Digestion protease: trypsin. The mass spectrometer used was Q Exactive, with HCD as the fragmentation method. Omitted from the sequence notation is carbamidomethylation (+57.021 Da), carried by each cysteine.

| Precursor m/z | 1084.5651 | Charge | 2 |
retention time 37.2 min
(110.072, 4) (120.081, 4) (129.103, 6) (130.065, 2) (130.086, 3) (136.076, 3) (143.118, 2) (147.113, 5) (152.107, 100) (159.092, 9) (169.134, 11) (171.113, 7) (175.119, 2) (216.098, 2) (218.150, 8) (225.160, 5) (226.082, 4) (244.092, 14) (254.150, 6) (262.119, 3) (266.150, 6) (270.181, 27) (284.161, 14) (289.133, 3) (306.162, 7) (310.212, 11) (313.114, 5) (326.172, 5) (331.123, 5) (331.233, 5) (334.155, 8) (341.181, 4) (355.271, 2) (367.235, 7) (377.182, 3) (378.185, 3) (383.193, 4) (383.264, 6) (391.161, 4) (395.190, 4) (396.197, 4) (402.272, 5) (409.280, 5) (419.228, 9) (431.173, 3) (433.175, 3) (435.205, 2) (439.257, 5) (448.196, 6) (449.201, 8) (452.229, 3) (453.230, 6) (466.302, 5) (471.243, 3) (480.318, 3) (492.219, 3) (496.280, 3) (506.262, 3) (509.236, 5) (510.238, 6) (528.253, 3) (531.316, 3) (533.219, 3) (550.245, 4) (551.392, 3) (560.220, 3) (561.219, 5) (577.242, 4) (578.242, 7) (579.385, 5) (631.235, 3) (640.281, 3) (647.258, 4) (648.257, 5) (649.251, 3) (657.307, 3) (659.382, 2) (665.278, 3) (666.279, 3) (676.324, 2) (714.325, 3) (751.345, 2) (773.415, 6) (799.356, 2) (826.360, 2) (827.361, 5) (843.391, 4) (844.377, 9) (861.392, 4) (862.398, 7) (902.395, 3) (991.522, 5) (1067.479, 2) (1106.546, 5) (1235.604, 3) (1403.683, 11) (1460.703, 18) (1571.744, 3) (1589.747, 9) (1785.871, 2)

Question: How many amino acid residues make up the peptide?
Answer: 20 residues.

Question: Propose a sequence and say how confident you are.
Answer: GLVLK(cr)EGPAEDFANQEAIAK (0.90)

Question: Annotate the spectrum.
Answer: imm(F) 120.081, y1-H2O 129.103, y1-NH3 130.086, a2 143.118, y1 147.113, b2 171.113, y2 218.150, b3 270.181, y3 331.233, a4 355.271, internal-K(cr)EG 383.193, b4 383.264, y4 402.272, internal-VLK(cr) 409.280, internal-LK(cr)E 439.257, internal-LK(cr)EG 496.280, y5 531.316, a5 551.392, b5 579.385, y7 773.415, y9 991.522, y10 1106.546, y11 1235.604, y13 1403.683, y14 1460.703, y15-H2O 1571.744, y15 1589.747, y16 1785.871

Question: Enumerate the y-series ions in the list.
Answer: y1, y2, y3, y4, y5, y7, y9, y10, y11, y13, y14, y15 and y16.

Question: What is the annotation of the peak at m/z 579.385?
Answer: Peak at m/z 579.385, assigned b5: the first 5 residues (GLVLK), charge 1+.

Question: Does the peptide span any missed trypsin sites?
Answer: No site was missed.